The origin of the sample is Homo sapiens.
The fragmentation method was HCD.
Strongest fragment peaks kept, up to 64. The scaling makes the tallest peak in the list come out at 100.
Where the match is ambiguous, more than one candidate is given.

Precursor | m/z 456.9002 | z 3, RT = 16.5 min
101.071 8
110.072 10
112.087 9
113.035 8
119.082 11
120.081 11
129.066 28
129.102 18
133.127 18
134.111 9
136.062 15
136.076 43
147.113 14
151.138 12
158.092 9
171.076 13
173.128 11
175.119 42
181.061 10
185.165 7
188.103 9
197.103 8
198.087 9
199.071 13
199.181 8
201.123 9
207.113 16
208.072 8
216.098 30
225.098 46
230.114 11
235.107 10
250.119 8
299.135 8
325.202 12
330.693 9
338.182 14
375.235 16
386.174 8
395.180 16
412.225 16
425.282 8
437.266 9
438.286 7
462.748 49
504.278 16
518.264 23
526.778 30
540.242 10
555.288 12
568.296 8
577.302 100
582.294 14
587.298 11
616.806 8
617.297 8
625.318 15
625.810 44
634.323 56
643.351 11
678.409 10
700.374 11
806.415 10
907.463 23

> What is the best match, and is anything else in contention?
TNTQTYRESLR
Chance of being right: 99%
Next best: none in contention

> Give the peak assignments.
y9^2+ (577.302), y10^2+ (634.323), y7^2+ (462.748), y10-NH3^2+ (625.810), imm Y (136.076), y1 (175.119), b2 (216.098), y8^2+ (526.778), y7-NH3 (907.463), y8-NH3^2+ (518.264), y4 (504.278), y6^2+ (412.225), y3 (375.235), y10-H2O^2+ (625.318), b2-NH3 (199.071), SL-CO internal (173.128), TQ internal (230.114), y5-NH3 (643.351), y6-NH3 (806.415), y1-NH3 (158.092), a2 (188.103), imm R-NH3 (112.087), b2-H2O (198.087), SL internal (201.123), y5^2+ (330.693), imm Q (101.071), y9-H2O^2+ (568.296), b3-H2O (299.135)